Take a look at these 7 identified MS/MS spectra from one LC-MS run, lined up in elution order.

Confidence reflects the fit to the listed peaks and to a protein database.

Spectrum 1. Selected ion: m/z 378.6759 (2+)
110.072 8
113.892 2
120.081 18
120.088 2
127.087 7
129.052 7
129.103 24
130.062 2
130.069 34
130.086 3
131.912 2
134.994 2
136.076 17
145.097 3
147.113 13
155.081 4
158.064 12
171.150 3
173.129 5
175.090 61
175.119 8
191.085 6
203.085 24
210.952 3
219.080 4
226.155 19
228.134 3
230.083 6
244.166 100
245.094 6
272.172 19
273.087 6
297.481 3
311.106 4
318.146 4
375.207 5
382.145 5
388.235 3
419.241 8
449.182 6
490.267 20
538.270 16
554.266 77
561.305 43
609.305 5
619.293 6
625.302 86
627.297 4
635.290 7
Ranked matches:
#1 M(ox)AYMPK [0.90]
Calculated mass: 755.3346 Da
Intensity explained: 30%
Source protein: E3 ubiquitin-protein ligase NEDD4-like (NEDD4L, Q96PU5)
Precursor neutral mass: 755.337 Da
Order taken from the database: none
Identified fragments:
m/z 129.103: y1-18
m/z 130.086: y1-17
m/z 136.076: Imm-Y
m/z 147.113: y1
m/z 155.081: b2-64
m/z 191.085: a2
m/z 219.080: b2
m/z 226.155: y2-18
m/z 244.166: y2
m/z 318.146: b3-64
m/z 375.207: y3
m/z 382.145: b3
m/z 538.270: y4
m/z 609.305: y5

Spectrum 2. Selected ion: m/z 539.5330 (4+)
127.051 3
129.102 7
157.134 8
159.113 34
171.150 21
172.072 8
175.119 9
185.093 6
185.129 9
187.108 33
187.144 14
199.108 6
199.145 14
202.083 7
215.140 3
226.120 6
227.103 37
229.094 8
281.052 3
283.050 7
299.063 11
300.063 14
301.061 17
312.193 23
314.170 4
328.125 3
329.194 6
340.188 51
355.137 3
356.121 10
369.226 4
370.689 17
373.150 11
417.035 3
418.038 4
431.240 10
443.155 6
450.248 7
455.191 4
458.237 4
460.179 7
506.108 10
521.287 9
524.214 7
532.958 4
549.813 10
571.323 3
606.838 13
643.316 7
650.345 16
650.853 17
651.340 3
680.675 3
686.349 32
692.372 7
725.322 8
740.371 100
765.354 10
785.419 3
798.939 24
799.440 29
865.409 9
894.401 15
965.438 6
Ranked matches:
#1 VSGNNSPSLSNGGFKPSRPPR [0.90]
Calculated mass: 2154.0930 Da
Intensity explained: 26%
Source protein: E3 ubiquitin-protein ligase Itchy homolog (ITCH, Q96J02)
Precursor neutral mass: 2154.103 Da
Order taken from the database: V1-S2, G3-S6, P7-L9, G12-R18
Identified fragments:
m/z 159.113: a2
m/z 175.119: y1
m/z 187.108: b2
m/z 226.120: b3-18
m/z 229.094: internal-NGG
m/z 369.226: y3
m/z 373.150: internal-SGNN
m/z 455.191: b5-17
m/z 532.958: y15^3
m/z 549.813: y10^2
m/z 606.838: y11^2
m/z 650.345: y12^2
m/z 725.322: b8-18
m/z 798.939: y15^2
m/z 799.440: y15^2 isotope

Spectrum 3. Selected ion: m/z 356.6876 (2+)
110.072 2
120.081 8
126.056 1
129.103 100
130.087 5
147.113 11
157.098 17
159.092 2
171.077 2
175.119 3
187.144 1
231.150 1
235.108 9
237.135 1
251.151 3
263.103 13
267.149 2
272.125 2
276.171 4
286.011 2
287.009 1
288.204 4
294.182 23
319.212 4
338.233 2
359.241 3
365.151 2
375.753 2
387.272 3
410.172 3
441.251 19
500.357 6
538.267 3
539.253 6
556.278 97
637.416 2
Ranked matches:
#1 GVDFFK [0.90]
Calculated mass: 711.3592 Da
Intensity explained: 87%
Source protein: ATPase WRNIP1 (WRNIP1, Q96S55)
Precursor neutral mass: 711.361 Da
Order taken from the database: G1-V2
Identified fragments:
m/z 120.081: Imm-F
m/z 129.103: a2
m/z 130.087: y1-17
m/z 147.113: y1
m/z 157.098: b2
m/z 235.108: internal-DF-28
m/z 263.103: internal-DF
m/z 272.125: b3
m/z 276.171: y2-18
m/z 294.182: y2
m/z 410.172: internal-DFF
m/z 441.251: y3
m/z 538.267: y4-18
m/z 539.253: y4-17
m/z 556.278: y4

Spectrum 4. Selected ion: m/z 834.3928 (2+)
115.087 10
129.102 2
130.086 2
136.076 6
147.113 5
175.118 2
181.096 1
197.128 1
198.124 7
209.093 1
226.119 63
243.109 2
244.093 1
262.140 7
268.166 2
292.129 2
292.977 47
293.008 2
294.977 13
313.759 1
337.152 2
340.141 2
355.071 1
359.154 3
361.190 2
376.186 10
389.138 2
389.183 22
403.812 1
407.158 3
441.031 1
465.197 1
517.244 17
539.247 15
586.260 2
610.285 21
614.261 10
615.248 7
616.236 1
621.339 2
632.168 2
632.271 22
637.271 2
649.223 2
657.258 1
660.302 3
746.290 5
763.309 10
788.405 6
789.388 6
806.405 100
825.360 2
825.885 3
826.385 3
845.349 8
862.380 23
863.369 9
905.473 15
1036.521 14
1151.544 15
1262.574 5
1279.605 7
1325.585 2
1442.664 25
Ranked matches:
#1 PQYQDMVPVAYNDK [0.99]
Calculated mass: 1666.7661 Da
Intensity explained: 81%
Source protein: E3 ubiquitin-protein ligase HECW2 (HECW2, Q9P2P5)
Precursor neutral mass: 1666.771 Da
Order taken from the database: P1-Q2, P8-V9
Identified fragments:
m/z 129.102: y1-18
m/z 130.086: y1-17
m/z 136.076: Imm-Y
m/z 147.113: y1
m/z 197.128: internal-VP
m/z 198.124: a2
m/z 209.093: b2-17
m/z 226.119: b2
m/z 244.093: internal-QD
m/z 262.140: y2
m/z 268.166: internal-PVA
m/z 292.129: internal-QY
m/z 359.154: y3-17
m/z 361.190: a3
m/z 376.186: y3
m/z 389.183: b3
m/z 407.158: internal-YQD
m/z 517.244: b4
m/z 539.247: y4
m/z 610.285: y5
m/z 614.261: b5-18
m/z 615.248: b5-17
m/z 632.271: b5
m/z 660.302: internal-PVAYND
m/z 746.290: b6-17
m/z 763.309: b6
m/z 788.405: y7-18
m/z 789.388: y7-17
m/z 806.405: y7
m/z 825.885: precursor-17^2
m/z 826.385: precursor-17^2 isotope
m/z 845.349: b7-17
m/z 862.380: b7
m/z 905.473: y8
m/z 1036.521: y9
m/z 1151.544: y10
m/z 1262.574: y11-17
m/z 1279.605: y11
m/z 1442.664: y12

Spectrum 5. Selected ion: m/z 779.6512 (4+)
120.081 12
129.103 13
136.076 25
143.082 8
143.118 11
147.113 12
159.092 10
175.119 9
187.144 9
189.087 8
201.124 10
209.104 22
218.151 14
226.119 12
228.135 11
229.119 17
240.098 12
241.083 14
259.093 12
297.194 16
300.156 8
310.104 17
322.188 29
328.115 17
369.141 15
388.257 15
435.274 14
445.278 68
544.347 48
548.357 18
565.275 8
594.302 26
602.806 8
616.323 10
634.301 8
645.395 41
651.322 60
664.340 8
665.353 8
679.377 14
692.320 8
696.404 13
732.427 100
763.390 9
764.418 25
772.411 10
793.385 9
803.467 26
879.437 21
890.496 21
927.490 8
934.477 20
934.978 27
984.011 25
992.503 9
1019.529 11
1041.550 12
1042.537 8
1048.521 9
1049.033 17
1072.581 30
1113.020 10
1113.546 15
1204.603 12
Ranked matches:
#1 AHLLLTDYNYVVQHEAVEESASTVGGLAK as its M+1 isotope [0.90]
Calculated mass: 3113.5669 Da
Intensity explained: 57%
Source protein: Transmembrane protein 39A (TMEM39A, Q9NV64)
Precursor neutral mass: 3114.576 Da (M+1 peak)
Order taken from the database: A1-H2, T6-Y8, N9-Y10, V11-A16, G26-L27
Identified fragments:
m/z 129.103: y1-18
m/z 136.076: Imm-Y
m/z 147.113: y1
m/z 189.087: internal-ST
m/z 201.124: y2-17
m/z 209.104: b2
m/z 218.151: y2
m/z 228.135: internal-VQ
m/z 229.119: internal-VE
m/z 241.083: internal-EE-18
m/z 259.093: internal-EE
m/z 300.156: internal-EAV
m/z 322.188: b3
m/z 388.257: y4
m/z 435.274: b4
m/z 445.278: y5
m/z 544.347: y6
m/z 548.357: b5
m/z 602.806: b10^2
m/z 645.395: y7
m/z 732.427: y8
m/z 803.467: y9
m/z 890.496: y10
m/z 927.490: b8
m/z 934.477: b16^2
m/z 934.978: b16^2 isotope
m/z 984.011: b17^2
m/z 1048.521: b18^2
m/z 1204.603: b10

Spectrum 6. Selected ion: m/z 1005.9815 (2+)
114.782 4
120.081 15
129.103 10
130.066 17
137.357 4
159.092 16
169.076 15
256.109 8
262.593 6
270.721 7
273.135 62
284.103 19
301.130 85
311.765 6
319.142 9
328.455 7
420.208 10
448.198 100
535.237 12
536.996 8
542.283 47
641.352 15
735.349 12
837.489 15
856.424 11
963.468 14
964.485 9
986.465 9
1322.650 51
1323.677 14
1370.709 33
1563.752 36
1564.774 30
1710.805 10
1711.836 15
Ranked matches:
#1 NWFGPSPYVEVTVDGQ(deam)SK [0.90]
Calculated mass: 2009.9371 Da
Intensity explained: 61%
Source protein: E3 ubiquitin-protein ligase Itchy homolog (ITCH, Q96J02)
Precursor neutral mass: 2009.948 Da
Order taken from the database: N1-W2, G4-S6, P7-V9, E10-V11, T12-V13, G15-K18
Identified fragments:
m/z 120.081: Imm-F
m/z 129.103: y1-18
m/z 159.092: Imm-W
m/z 273.135: a2
m/z 284.103: b2-17
m/z 301.130: b2
m/z 420.208: y4
m/z 448.198: b3
m/z 535.237: y5
m/z 735.349: y7
m/z 963.468: y9
m/z 1322.650: y12
m/z 1563.752: y15
m/z 1710.805: y16

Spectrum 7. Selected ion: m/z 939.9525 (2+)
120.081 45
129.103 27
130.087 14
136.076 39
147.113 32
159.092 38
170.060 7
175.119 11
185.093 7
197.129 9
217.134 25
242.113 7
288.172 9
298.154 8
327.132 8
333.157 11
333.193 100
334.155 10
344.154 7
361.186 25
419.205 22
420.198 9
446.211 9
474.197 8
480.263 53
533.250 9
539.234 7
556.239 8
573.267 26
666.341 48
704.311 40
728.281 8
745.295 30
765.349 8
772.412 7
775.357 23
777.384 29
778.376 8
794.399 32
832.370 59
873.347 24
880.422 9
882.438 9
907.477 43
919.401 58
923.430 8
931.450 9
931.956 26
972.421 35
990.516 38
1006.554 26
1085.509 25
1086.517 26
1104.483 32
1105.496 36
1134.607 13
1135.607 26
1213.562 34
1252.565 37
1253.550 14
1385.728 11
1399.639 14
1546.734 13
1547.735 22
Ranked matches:
#1 N(deam)GYSANHQVIQWFWK [0.99]
Calculated mass: 1877.8849 Da
Intensity explained: 55%
Source protein: E3 ubiquitin-protein ligase NEDD4 (NEDD4, P46934)
Precursor neutral mass: 1877.890 Da
Order taken from the database: G2-A5, N6-H7
Identified fragments:
m/z 120.081: Imm-F
m/z 129.103: y1-18
m/z 130.087: y1-17
m/z 136.076: Imm-Y
m/z 147.113: y1
m/z 159.092: Imm-W
m/z 333.193: y2
m/z 334.155: internal-WF
m/z 480.263: y3
m/z 666.341: y4
m/z 745.295: b7
m/z 765.349: b13-17^2
m/z 777.384: y5-17
m/z 794.399: y5
m/z 873.347: b8
m/z 882.438: y14^2
m/z 907.477: y6
m/z 931.450: precursor-17^2
m/z 972.421: b9
m/z 1006.554: y7
m/z 1085.509: b10
m/z 1086.517: b10 isotope
m/z 1134.607: y8
m/z 1213.562: b11
m/z 1385.728: y10
m/z 1399.639: b12
m/z 1546.734: b13
m/z 1547.735: b13 isotope

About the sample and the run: The biological source of the sample is Homo sapiens. Digestion of the proteins employed trypsin. MS/MS fragmentation: HCD.